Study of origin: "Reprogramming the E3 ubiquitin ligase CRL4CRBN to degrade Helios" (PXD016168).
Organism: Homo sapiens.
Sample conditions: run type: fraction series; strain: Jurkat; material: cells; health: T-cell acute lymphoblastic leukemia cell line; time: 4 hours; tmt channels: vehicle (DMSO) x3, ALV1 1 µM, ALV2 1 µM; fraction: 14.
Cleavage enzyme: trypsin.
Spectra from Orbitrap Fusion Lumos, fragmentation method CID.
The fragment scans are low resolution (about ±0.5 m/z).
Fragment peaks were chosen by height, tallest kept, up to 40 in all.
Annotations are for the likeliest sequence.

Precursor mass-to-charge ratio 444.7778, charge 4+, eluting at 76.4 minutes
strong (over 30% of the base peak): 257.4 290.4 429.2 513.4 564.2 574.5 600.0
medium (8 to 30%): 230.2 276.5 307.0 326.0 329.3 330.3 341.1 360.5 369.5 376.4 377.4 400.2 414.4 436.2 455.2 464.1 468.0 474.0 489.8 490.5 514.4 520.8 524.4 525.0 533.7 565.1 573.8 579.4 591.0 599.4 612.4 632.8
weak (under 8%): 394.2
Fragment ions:
257.4 y2^2+
290.4 b3^2+
326.0 b4^2+
329.3 b1
369.5 b5^2+
376.4 y1
377.4 y1 isotope
394.2 y9-18^3+
414.4 a2
464.1 y6^2+
489.8 b7^2+
513.4 y2
514.4 y2 isotope
533.7 b8^2+
564.2 y8^2+
579.4 b3
599.4 y9^2+
612.4 y3
Candidate peptides: {"(+229.16)-VLHASLQSVVHK(+229.16)": "firm, 99%"}
Modified residues: a TMT 6/10/11-plex tag on the N-terminus and a TMT 6/10/11-plex tag on K12; Elemental formula: C75[13C]8H140N20[15N]2O20; Calculated monoisotopic mass: 1775.0823 Da; Precursor error: -0.1 ppm; Cleavages seen: 10 of 11